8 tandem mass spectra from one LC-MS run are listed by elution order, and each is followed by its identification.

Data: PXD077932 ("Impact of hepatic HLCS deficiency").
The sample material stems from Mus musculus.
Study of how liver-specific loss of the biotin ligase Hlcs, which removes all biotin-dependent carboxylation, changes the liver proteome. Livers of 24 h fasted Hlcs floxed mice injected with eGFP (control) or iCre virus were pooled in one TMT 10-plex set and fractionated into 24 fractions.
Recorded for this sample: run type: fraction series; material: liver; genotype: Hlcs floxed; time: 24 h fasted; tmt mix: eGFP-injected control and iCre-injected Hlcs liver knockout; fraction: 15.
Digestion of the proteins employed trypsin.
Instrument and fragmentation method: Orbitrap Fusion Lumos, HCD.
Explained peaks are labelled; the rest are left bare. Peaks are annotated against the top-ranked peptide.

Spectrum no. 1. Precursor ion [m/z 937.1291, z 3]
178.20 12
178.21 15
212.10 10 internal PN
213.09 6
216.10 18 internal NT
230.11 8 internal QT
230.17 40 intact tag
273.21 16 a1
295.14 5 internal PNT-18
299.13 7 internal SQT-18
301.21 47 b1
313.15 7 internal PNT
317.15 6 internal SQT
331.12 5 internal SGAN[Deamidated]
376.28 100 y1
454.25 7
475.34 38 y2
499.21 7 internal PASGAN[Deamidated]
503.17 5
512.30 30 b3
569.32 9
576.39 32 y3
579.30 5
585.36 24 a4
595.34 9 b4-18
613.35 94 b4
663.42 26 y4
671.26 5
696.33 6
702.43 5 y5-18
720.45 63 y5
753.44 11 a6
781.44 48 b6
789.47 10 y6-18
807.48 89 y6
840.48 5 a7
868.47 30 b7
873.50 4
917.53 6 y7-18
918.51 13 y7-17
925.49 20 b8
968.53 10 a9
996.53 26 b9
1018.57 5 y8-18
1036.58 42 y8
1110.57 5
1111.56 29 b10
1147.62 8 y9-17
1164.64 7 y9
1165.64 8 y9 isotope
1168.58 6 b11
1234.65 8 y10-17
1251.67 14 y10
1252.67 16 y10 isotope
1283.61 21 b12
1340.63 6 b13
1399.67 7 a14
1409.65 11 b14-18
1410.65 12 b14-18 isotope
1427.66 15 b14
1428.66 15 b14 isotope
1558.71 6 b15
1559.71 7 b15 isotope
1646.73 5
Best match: [TMT6plex]-APNTPASGAN[Deamidated]GDGSMSQTQSGSTVK[TMT6plex] [98%]
Mods: a TMT 6/10/11-plex tag on the N-terminus, deamidation on N10 and a TMT 6/10/11-plex tag on K25 | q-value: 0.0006 | Precursor neutral mass: 2808.365 Da

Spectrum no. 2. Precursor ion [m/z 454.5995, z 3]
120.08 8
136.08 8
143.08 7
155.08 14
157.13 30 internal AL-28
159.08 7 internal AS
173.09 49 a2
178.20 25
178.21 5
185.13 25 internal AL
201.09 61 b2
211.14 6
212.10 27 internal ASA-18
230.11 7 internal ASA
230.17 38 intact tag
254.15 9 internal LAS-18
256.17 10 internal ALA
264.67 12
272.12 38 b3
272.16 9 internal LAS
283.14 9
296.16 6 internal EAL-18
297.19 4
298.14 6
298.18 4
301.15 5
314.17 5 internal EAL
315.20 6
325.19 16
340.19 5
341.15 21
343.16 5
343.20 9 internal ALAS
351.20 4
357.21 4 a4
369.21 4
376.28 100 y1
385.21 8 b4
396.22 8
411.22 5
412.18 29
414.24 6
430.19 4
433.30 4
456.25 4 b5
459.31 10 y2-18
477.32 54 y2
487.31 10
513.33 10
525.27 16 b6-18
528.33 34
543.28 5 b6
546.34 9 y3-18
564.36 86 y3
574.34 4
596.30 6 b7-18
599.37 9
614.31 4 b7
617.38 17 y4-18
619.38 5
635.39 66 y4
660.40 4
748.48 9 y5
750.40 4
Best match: AEALASAIASTK[TMT6plex] [99%]
Mods: a TMT 6/10/11-plex tag on K12 | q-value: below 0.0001 | Precursor neutral mass: 1360.777 Da

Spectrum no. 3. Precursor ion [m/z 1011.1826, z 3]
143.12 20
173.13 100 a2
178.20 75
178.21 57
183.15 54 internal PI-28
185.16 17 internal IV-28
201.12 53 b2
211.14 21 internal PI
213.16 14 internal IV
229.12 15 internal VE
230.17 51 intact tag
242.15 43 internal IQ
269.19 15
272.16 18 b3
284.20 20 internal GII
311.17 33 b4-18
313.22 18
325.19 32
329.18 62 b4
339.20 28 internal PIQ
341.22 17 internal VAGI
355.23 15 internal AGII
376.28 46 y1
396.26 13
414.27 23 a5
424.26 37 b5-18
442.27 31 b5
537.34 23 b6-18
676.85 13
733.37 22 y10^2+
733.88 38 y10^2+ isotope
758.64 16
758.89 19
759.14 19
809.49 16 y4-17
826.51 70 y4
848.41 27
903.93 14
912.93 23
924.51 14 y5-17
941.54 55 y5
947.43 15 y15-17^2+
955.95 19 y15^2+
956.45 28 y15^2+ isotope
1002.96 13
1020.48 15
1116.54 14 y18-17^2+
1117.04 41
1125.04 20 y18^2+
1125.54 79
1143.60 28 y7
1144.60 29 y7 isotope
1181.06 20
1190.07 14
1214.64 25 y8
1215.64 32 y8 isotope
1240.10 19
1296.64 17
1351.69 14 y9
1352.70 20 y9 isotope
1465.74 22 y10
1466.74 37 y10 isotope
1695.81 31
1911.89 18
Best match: TVAGIIVEPIQSEGGDNHASDDFFRK[TMT6plex] [99%]
Mods: a TMT 6/10/11-plex tag on K26 | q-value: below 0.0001 | Precursor neutral mass: 3030.526 Da

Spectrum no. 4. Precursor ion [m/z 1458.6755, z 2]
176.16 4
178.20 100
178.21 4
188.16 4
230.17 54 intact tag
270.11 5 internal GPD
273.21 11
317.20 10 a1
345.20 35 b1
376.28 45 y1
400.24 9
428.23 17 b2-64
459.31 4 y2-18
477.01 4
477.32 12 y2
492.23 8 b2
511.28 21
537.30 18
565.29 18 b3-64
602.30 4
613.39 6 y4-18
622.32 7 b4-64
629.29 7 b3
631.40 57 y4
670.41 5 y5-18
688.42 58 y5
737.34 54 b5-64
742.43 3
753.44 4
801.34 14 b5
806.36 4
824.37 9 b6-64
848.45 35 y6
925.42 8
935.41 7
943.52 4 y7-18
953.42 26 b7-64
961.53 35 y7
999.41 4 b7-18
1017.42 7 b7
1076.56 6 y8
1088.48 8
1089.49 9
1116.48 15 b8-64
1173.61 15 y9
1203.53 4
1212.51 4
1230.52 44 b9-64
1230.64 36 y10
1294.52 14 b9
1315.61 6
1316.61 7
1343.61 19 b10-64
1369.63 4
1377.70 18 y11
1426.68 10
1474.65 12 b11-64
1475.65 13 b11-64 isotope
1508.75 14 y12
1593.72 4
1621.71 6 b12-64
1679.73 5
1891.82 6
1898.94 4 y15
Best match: [TMT6plex]-DM[Oxidation]HGDSEYNIMFGPDIC[Carbamidomethyl]GPGTK[TMT6plex] selected as M+1 [99%]
Mods: a TMT 6/10/11-plex tag on the N-terminus, oxidation on M2, carbamidomethylation on C17 and a TMT 6/10/11-plex tag on K22 | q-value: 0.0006 | Precursor neutral mass: 2915.336 Da (M+1 peak)

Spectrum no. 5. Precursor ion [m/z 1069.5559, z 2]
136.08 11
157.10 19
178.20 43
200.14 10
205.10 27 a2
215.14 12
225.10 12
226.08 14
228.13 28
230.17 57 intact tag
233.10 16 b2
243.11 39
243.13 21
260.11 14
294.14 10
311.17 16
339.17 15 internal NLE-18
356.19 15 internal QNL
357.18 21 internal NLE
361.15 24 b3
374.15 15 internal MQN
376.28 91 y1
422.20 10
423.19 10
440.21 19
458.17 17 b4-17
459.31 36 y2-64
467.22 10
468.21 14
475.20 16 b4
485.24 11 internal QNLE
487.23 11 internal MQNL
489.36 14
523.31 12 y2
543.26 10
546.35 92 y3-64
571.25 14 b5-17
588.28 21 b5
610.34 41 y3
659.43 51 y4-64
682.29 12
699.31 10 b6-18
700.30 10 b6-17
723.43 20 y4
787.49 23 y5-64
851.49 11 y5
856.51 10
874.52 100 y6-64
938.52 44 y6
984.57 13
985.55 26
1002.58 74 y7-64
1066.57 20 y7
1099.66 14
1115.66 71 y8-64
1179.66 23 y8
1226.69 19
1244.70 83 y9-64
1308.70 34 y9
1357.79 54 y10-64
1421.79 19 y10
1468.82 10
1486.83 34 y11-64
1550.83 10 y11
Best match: TMQNLEIELQSQLSM[Oxidation]K[TMT6plex] [99%]
Mods: oxidation on M15 and a TMT 6/10/11-plex tag on K16 | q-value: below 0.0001 | Precursor neutral mass: 2137.097 Da

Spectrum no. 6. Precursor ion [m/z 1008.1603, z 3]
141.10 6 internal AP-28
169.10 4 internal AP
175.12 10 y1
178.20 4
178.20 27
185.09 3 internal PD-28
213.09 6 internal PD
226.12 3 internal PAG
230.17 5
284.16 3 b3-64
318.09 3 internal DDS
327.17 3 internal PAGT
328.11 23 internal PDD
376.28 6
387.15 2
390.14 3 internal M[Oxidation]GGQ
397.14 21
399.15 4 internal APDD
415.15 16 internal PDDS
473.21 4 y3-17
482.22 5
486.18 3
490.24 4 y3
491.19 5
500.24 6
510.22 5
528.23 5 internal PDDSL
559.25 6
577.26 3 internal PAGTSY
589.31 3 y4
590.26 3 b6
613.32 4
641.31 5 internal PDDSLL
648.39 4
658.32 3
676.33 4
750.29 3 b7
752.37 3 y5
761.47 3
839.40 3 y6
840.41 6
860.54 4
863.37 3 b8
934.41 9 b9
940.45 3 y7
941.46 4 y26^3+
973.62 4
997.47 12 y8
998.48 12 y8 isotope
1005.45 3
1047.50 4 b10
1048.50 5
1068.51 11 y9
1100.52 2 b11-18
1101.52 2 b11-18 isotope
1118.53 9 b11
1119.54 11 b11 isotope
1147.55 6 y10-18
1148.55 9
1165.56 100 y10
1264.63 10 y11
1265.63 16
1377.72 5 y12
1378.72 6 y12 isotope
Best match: VTM[Oxidation]GGQC[Carbamidomethyl]IALAPDDSLLVPAGTSYVWER [99%]
Mods: oxidation on M3 and carbamidomethylation on C7 | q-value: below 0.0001 | Precursor neutral mass: 3021.459 Da

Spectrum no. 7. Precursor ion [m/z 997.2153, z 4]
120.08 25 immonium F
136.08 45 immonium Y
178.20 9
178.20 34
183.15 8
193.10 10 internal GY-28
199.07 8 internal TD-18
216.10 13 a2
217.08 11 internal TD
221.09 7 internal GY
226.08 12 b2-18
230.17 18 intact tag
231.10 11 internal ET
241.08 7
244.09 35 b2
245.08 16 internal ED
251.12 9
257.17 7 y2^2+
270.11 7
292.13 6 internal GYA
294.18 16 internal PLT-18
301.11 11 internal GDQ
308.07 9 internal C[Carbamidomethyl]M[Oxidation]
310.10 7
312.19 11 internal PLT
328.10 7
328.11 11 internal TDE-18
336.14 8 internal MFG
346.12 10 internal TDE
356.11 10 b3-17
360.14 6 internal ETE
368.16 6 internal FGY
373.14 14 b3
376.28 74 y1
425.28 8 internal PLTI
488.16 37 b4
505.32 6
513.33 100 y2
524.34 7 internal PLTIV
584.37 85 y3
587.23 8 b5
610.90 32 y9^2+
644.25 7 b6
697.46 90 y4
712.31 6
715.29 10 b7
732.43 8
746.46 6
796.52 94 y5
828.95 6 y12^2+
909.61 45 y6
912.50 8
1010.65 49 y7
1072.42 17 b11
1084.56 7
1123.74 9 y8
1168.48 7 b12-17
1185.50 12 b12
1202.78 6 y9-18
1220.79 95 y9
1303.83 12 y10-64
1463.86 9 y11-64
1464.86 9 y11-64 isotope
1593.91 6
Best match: NEEDVGAGDQGLMFGYATDETEEC[Carbamidomethyl]M[Oxidation]PLTIVLAHK[TMT6plex] [90%]; else NEEDVGAGDQGLM[Oxidation]FGYATDETEEC[Carbamidomethyl]MPLTIVLAHK[TMT6plex] [10%]
Mods: carbamidomethylation on C24, oxidation on M25 and a TMT 6/10/11-plex tag on K34 | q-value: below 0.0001 | Precursor neutral mass: 3984.832 Da

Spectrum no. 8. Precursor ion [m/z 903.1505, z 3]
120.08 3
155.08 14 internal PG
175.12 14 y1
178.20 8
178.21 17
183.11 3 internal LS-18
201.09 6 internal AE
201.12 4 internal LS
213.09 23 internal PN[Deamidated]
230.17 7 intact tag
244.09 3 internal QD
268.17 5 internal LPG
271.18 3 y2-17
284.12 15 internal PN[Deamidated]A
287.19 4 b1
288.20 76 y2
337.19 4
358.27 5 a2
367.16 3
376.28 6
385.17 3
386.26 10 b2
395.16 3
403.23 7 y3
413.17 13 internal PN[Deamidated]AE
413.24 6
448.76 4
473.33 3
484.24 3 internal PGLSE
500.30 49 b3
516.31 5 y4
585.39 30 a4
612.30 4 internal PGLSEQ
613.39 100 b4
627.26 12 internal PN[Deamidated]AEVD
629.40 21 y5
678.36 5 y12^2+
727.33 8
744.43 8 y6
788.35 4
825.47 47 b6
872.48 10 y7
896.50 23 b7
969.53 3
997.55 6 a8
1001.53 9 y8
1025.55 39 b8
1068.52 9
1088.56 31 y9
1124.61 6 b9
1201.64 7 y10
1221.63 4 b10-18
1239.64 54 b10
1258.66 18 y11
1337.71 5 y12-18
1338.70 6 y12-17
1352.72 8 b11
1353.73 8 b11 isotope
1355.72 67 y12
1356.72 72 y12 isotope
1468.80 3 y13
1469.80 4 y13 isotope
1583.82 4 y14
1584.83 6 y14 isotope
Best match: [TMT6plex]-GVNLPN[Deamidated]AEVDLPGLSEQDLLDLR [98%]
Mods: a TMT 6/10/11-plex tag on the N-terminus and deamidation on N6 | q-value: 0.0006 | Precursor neutral mass: 2706.430 Da